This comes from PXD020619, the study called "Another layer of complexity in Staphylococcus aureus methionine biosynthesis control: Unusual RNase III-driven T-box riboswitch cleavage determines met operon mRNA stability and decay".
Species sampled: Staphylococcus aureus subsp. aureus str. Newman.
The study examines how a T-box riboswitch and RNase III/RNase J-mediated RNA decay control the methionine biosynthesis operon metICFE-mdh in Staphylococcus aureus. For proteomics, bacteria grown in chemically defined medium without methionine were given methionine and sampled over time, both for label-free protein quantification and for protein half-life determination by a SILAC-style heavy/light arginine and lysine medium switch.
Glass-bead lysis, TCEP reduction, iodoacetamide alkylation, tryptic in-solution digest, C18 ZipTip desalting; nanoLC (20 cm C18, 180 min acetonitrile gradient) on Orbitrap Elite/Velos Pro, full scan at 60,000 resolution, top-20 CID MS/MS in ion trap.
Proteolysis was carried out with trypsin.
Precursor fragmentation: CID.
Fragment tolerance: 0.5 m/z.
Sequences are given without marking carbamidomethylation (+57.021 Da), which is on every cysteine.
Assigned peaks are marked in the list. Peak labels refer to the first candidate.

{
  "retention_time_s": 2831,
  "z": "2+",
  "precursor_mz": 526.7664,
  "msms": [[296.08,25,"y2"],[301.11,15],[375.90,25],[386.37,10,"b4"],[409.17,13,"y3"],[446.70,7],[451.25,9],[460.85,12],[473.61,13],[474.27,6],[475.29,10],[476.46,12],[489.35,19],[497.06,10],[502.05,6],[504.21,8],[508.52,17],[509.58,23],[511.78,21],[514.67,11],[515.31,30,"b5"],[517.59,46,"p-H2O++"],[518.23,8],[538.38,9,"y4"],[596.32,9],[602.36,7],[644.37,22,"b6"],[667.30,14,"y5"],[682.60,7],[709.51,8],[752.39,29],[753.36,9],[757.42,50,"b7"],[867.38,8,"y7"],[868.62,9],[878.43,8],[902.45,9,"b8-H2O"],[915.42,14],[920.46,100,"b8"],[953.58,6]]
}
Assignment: GKTVEELYN
ID confidence: firm
PTMs: none
Elemental formula: C46H73N11O17
Precursor error: -0.3 ppm
Share of listed intensity explained: 50%
Bond coverage: 6 of 8
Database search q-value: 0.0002
Source protein: Small ribosomal subunit protein uS5 (rpsE, P66578)
Protein positions: 158-166
Organism: Staphylococcus aureus
Stretches of unproven order: G1-K2, T3-V4